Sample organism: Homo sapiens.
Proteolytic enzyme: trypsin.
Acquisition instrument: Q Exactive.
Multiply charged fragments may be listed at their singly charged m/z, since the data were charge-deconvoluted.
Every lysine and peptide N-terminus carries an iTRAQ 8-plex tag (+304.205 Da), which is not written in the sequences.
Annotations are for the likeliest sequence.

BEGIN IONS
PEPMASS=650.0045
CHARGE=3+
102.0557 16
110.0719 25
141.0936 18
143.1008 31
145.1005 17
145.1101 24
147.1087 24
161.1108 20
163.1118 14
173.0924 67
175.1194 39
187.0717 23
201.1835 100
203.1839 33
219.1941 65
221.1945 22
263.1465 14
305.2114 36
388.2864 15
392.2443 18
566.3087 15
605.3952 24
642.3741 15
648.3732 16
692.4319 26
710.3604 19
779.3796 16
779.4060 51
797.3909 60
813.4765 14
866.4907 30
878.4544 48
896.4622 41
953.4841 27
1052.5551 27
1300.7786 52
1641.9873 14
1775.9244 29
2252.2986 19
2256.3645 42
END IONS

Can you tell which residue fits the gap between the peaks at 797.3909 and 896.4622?
The distance between the peaks is 99.0713, which fits the residue mass of valine (V), 99.0684.

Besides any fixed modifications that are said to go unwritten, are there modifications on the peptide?
No, none.

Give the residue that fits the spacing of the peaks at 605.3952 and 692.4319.
The gap is 87.0367, which matches serine (S), residue mass 87.0320.

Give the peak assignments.
173.09: y2 +GP
605.40: y3 +K
692.43: y4 +S
866.49: y6 +SS
1052.56: y8 +GE
392.24: b1 +S
566.31: b3 +SS
710.36: b5 +SG
797.39: b6 +S
896.46: b7 +V
953.48: b8 +G
1775.92: b13
779.38: b6-H2O
878.45: b7-H2O
102.06: imm E
305.21: intact tag

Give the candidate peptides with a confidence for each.
- SSSSGSVGESSSKGP | 99%